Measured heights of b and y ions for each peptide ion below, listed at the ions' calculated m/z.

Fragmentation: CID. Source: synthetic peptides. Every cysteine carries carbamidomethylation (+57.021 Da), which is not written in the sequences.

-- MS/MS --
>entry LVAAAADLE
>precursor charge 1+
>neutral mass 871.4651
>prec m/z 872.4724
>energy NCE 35
# m/z I ion
284.197 1 b3
355.234 3 b4
426.271 5 b5
497.308 10 b6
518.246 3 y5
589.283 6 y6
612.335 32 b7
660.320 8 y7
725.419 100 b8
759.388 3 y8

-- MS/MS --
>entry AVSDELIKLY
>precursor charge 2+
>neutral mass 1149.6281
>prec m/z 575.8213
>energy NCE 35
# m/z I ion
171.113 2 b2
182.081 27 y1
258.145 2 b3
295.165 47 y2
373.172 2 b4
423.260 64 y3
428.742 10 b8(2+)
485.284 11 b9(2+)
490.769 11 y8(2+)
502.214 9 b5
536.344 23 y4
540.303 4 y9(2+)
615.298 19 b6
649.428 10 y5
728.383 81 b7
778.471 8 y6
856.477 60 b8
893.498 7 y7
969.562 100 b9
980.530 31 y8

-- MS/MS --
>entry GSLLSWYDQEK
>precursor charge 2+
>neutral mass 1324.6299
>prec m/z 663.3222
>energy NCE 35
# m/z I ion
258.145 6 b3
276.155 3 y2
371.229 9 b4
404.214 3 y3
458.261 6 b5
478.211 100 y7(2+)
519.241 13 y4
534.753 3 y8(2+)
591.295 22 y9(2+)
634.812 7 y10(2+)
644.340 9 b6
682.304 25 y5
807.404 5 b7
868.384 26 y6
922.430 3 b8
955.416 61 y7
1050.489 5 b9
1068.500 9 y8
1179.532 7 b10

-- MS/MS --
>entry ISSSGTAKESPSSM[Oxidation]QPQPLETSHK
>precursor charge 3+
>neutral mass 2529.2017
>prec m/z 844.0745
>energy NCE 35
# m/z I ion
357.693 1 y6(2+)
371.204 5 y3
406.219 4 y7(2+)
432.209 2 b5
472.251 10 y4
518.775 20 y9(2+)
523.262 2 b11(2+)
533.257 2 b6
566.778 1 b12(2+)
582.804 7 y10(2+)
601.294 9 y5
604.294 4 b7
610.294 2 b13(2+)
656.322 5 y11(2+)
683.811 8 b14(2+)
699.838 8 y12(2+)
714.378 3 y6
732.389 7 b8
743.354 2 y13(2+)
747.841 27 b15(2+)
791.880 24 y14(2+)
796.367 5 b16(2+)
811.431 82 y7
835.396 26 y15(2+)
860.396 6 b17(2+)
861.431 5 b9
899.917 5 y16(2+)
908.923 2 b18(2+)
939.489 6 y8
948.463 20 b10
963.965 5 y17(2+)
965.465 3 b19(2+)
999.483 10 y18(2+)
1029.986 4 b20(2+)
1036.542 100 y9
1045.516 2 b11
1050.007 7 y19(2+)
1078.518 20 y20(2+)
1080.510 6 b21(2+)
1122.034 5 y21(2+)
1124.026 1 b22(2+)
1132.548 9 b12
1164.601 5 y10
1165.550 31 y22(2+)
1192.555 9 b23(2+)
1209.066 16 y23(2+)
1219.580 6 b13
1366.615 5 b14
1485.700 1 y13
1494.674 14 b15
1719.785 1 b17